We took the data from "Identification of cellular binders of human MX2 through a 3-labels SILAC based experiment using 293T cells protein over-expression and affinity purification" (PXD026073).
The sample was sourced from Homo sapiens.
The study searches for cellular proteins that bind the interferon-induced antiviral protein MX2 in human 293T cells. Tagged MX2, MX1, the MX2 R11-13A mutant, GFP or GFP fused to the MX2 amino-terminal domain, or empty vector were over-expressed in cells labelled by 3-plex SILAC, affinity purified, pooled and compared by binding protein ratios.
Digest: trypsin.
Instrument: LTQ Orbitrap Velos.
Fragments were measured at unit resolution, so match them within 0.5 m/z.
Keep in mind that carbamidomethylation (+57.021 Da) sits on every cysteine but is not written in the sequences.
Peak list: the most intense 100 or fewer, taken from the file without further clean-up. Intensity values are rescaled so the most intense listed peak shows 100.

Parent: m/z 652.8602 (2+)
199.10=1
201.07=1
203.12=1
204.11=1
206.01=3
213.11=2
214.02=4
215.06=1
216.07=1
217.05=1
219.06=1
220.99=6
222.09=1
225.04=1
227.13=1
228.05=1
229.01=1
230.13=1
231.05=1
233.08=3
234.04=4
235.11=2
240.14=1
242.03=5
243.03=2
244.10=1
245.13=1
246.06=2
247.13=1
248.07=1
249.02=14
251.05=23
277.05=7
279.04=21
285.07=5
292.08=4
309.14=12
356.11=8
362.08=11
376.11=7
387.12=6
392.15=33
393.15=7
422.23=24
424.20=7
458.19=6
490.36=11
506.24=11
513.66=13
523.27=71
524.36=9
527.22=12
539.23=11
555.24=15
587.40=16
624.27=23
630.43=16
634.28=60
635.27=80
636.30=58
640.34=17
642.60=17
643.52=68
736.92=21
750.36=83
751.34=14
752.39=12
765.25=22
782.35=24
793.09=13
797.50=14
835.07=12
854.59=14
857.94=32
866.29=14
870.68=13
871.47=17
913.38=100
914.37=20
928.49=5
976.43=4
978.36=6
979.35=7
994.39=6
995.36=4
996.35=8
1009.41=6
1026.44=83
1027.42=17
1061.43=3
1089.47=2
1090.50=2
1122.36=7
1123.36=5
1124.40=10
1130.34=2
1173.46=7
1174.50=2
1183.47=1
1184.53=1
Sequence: MFLYNLTLQR(+6)
Certainty: 0.99
Molecular formula: C54[13C]6H95N15O15S; Precursor error: +0.3 ppm; Backbone bonds with an ion: 9 of 9; Protein: Splicing factor 3B subunit 3 (SF3B3, Q15393); Position in protein: 1-10; Protein's organism: Homo sapiens; Order taken from the database: none
Matched peaks: y7 913.38, y8 1026.44, y6 750.36, y4 523.27, precursor-18^2+ 643.52, y5 636.30, b3 392.15, y3 422.23, b6 782.35, a2 251.05, b6-17 765.25, b2 279.04, y7 M+1 914.37, y8 M+1 1027.42, y9^2+ 587.40, b4 555.24, y6 M+1 751.34, b7-17 866.29, y8^2+ 513.66, y2 309.14, a4 527.22, y4-17 506.24, b9 1124.40, y4 M+1 524.36, b8 996.35, b8-17 979.35, y9 1173.46, b3 M+1 393.15, b8-18 978.36, y2-17 292.08, y9 M+1 1174.50